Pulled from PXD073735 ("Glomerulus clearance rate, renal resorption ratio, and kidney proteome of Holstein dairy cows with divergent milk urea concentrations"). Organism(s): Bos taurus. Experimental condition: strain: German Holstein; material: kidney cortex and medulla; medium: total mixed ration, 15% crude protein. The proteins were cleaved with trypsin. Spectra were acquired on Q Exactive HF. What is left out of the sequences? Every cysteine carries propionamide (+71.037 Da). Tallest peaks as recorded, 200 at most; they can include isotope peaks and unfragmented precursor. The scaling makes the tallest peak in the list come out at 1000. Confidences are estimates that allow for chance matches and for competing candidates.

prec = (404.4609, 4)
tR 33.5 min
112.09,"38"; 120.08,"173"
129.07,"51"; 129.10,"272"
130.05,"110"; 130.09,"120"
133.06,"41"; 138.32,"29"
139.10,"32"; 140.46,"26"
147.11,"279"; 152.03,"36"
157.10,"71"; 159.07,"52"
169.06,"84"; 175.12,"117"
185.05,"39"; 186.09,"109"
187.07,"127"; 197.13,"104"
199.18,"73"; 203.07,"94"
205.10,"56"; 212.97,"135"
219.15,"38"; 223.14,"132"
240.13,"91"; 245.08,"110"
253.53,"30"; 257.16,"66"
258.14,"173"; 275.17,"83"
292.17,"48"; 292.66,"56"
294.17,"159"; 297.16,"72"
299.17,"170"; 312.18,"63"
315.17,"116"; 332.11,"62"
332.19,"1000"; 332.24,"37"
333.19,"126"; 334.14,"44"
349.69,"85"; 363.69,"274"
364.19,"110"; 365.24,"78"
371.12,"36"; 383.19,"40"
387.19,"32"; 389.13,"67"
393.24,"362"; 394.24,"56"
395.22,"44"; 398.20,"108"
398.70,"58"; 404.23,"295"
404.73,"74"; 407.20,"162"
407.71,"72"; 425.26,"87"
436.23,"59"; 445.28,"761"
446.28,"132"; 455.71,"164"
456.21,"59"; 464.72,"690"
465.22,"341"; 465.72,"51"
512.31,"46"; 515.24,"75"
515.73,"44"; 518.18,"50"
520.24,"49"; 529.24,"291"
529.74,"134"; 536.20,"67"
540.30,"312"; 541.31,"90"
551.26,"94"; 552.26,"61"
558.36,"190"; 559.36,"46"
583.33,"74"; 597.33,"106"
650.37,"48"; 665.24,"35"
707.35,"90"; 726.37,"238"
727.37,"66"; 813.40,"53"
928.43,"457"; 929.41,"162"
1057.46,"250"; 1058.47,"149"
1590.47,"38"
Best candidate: RHVFGESDELIGQK (prob. 99%)
Mods: none
Elemental formula: C70H111N21O23
Cleavages seen: 12 of 13
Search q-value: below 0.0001
Protein: Triosephosphate isomerase (TPI1, Q5E956)
Species: Bos taurus
Neutral mass: 1613.814 Da
Order taken from the database: R1-H2
Fragment assignments:
147.11,y1
275.17,y2
332.19,y3
445.28,y4
223.14,y4++
558.36,y5
294.17,b2
393.24,b3
540.30,b4
597.33,b5
299.17,b5++
726.37,b6
363.69,b6++
813.40,b7
407.20,b7++
928.43,b8
464.72,b8++
1057.46,b9
529.24,b9++
129.10,y1-H2O
130.09,y1-NH3
257.16,y2-H2O
258.14,y2-NH3
315.17,y3-NH3
436.23,y8-H2O++
398.20,b7-H2O++
455.71,b8-H2O++
520.24,b9-H2O++
365.24,a3
159.07,internal GE-CO
169.06,internal GE-H2O
185.05,internal SD-H2O
186.09,internal GQ
187.07,internal GE
203.07,internal SD
205.10,internal FG
245.08,internal DE
332.11,internal ESD
334.14,internal FGE
389.13,internal GESD
112.09,immonium R-NH3
120.08,immonium F
333.19,y3 13C
364.19,b6++ 13C
398.70,b7-H2O++ 13C
407.71,b7++ 13C
446.28,y4 13C
456.21,b8-H2O++ 13C
465.22,b8++ 13C
465.72,b8++ 13C2
529.74,b9++ 13C
541.31,b4 13C
727.37,b6 13C
1058.47,b9 13C